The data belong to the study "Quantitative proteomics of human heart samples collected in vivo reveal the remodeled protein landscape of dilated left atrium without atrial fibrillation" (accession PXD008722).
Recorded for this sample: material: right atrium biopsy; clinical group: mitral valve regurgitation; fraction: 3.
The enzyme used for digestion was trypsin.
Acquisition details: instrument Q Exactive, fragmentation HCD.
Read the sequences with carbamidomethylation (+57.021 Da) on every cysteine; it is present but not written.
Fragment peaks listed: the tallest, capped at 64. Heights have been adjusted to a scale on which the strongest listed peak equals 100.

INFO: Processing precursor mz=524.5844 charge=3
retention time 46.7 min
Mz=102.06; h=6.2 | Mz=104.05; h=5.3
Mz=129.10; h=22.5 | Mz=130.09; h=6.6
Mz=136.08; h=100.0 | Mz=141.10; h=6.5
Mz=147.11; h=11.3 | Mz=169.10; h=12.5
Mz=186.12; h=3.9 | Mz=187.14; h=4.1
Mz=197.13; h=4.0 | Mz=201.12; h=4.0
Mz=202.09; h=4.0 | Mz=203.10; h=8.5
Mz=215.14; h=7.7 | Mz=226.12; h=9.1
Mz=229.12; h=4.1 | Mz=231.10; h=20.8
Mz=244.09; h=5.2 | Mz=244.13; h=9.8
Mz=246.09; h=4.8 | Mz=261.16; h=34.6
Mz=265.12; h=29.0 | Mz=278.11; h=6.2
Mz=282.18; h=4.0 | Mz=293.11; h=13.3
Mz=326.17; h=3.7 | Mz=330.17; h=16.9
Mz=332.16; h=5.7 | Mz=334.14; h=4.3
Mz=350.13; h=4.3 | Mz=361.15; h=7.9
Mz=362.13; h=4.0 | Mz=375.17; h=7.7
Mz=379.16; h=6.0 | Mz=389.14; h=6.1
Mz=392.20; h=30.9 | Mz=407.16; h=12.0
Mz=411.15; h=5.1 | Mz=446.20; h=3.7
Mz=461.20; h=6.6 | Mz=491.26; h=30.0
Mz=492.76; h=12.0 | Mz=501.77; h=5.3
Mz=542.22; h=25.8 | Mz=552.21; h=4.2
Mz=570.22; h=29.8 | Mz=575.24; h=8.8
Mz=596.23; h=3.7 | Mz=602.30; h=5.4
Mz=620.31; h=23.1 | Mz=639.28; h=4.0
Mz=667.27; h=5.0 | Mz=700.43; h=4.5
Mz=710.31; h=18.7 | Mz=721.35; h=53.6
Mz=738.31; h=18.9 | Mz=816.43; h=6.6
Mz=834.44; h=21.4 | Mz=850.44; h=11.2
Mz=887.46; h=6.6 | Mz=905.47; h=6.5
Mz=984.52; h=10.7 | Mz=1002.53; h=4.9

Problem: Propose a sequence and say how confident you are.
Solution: {"YEGGYPALTEVMNK": 0.99}

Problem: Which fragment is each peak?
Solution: 147.11 -> y1, 261.16 -> y2, 392.20 -> y3, 491.26 -> y4, 620.31 -> y5, 721.35 -> y6, 834.44 -> y7, 905.47 -> y8, 1002.53 -> y9, 501.77 -> y9^2, 293.11 -> b2, 350.13 -> b3, 407.16 -> b4, 570.22 -> b5, 667.27 -> b6, 738.31 -> b7, 129.10 -> y1-H2O, 130.09 -> y1-NH3, 244.13 -> y2-NH3, 375.17 -> y3-NH3, 602.30 -> y5-H2O, 816.43 -> y7-H2O, 887.46 -> y8-H2O, 984.52 -> y9-H2O, 492.76 -> y9-H2O^2, 389.14 -> b4-H2O, 552.21 -> b5-H2O, 265.12 -> a2, 379.16 -> a4, 542.22 -> a5, 639.28 -> a6, 710.31 -> a7, 141.10 -> int. PA-CO, 169.10 -> int. PA, 187.14 -> int. LT-CO, 197.13 -> int. LT-H2O, 201.12 -> int. EV-CO, 203.10 -> int. TE-CO, 215.14 -> int. LT, 229.12 -> int. EV, 231.10 -> int. TE, 244.09 -> int. EGG, 246.09 -> int. MN, 278.11 -> int. GGY, 282.18 -> int. PAL, 330.17 -> int. TEV, 332.16 -> int. YPA, 461.20 -> int. TEVM, 102.06 -> imm E, 104.05 -> imm M, 136.08 -> imm Y

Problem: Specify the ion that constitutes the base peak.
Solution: Ion imm Y is the peak at m/z 136.08: the immonium ion of tyrosine.

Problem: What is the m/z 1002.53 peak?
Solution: The peak at m/z 1002.53 belongs to y9, i.e. the last 9 residues (PALTEVMNK), charge 1+.

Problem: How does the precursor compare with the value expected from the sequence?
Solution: Taking 524.5852 as the calculated m/z, the error equals -1.5 ppm.